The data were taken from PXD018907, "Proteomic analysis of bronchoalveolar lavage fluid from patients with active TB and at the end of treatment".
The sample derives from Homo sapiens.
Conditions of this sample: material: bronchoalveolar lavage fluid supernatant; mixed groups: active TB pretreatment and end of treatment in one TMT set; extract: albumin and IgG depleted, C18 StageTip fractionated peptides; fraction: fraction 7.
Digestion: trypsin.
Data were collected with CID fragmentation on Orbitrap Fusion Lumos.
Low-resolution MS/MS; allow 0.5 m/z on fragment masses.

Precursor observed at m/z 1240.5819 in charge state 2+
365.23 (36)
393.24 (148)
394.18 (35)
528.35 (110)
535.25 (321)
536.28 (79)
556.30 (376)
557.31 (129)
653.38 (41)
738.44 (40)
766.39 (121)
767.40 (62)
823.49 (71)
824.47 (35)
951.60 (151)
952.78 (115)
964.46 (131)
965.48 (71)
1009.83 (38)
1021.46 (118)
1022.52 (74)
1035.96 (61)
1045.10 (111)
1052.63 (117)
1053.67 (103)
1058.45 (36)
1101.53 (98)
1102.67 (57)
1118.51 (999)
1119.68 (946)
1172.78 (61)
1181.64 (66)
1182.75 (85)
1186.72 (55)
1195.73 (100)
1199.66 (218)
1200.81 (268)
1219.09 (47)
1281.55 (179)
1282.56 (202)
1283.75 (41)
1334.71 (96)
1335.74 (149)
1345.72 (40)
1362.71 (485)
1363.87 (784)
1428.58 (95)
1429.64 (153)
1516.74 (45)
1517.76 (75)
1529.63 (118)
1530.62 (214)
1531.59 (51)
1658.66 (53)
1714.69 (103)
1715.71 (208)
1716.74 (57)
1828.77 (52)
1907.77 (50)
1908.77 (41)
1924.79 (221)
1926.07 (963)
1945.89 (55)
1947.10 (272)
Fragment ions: 535.25 (y4), 964.46 (y8), 1021.46 (y9 +G), 1118.51 (y10 +P), 1281.55 (y11 +Y), 1428.58 (y12 +F), 1529.63 (y13 +T), 1714.69 (y15 +GQ), 1924.79 (y17 +PL), 393.24 (b1 +[TMT6plex]-Y), 556.30 (b2 +Y), 653.38 (b3 +P), 766.39 (b4 +L), 823.49 (b5 +G), 951.60 (b6 +Q), 1052.63 (b7 +T), 1199.66 (b8 +F), 1362.71 (b9 +Y), 1516.74 (b11 +PG), 1945.89 (b15), 1101.53 (y10-NH3), 1907.77 (y17-NH3), 1181.64 (b8-H2O), 1182.75 (b8-NH3), 1345.72 (b9-NH3), 365.23 (a1), 528.35 (a2), 738.44 (a4), 1334.71 (a9), 394.18 (b1 M+1), 536.28 (y4 M+1), 557.31 (b2 M+1), 767.40 (b4 M+1), 824.47 (b5 M+1), 952.78 (b6 M+1), 965.48 (y8 M+1), 1022.52 (y9 M+1), 1102.67 (y10-NH3 M+1), 1908.77 (y17-NH3 M+1)
Best match: [TMT6plex]-YYPLGQTFYPGPGC[Carbamidomethyl]DSLC[Carbamidomethyl]R
How sure: firm, 99%
Competing matches: nothing close
Modifications: a TMT 6/10/11-plex tag on the N-terminus, carbamidomethylation on C14 and carbamidomethylation on C18
Elemental formula: C109[13C]4H163N26[15N]O32S2
Calculated mass: 2479.1503 Da
Bonds covered: 12 of 18
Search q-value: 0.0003
Protein: IgGFc-binding protein (FCGBP, Q9Y6R7)
Observed mass: 2479.149 Da
Order not fixed by the main ion series: P12-D15, S16-R19